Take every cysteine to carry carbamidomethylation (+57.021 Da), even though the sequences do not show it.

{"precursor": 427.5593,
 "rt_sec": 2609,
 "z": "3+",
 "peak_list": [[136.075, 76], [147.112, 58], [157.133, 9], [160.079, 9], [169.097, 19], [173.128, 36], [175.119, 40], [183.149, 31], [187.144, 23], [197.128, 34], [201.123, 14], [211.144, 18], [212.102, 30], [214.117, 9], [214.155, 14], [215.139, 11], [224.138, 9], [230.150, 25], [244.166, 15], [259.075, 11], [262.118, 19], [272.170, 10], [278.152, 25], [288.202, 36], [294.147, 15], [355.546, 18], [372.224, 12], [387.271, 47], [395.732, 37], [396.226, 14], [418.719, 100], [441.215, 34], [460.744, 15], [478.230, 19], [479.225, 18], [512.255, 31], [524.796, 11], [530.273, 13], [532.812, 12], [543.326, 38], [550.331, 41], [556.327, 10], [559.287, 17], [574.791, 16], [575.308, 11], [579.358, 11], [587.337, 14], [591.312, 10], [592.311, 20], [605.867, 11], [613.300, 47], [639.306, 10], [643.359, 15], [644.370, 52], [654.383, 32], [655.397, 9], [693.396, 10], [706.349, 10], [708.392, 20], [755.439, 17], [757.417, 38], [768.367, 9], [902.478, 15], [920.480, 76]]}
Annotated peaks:
175.119: y1
288.202: y2
387.271: y3
550.331: y4
708.392: y6
920.480: y8
460.744: y8++
524.796: y9++
575.308: y10++
902.478: y8-H2O
441.215: b4-NH3
136.075: Y immonium
Putative peptide: MTKPDGTYVIR
Estimated confidence: 99%
Error: -2.6 ppm
Share of listed intensity explained: 28%
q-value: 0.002

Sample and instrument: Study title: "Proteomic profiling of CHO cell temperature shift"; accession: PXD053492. Sample organism: Cricetulus griseus. Sample details: strain: CHO-K1 (monoclonal antibody producing); material: cells; medium: SFM-II; treatment: temperature shift to 31 °C. Enzyme used for proteolysis: trypsin. Acquisition details: instrument Orbitrap Eclipse, fragmentation HCD.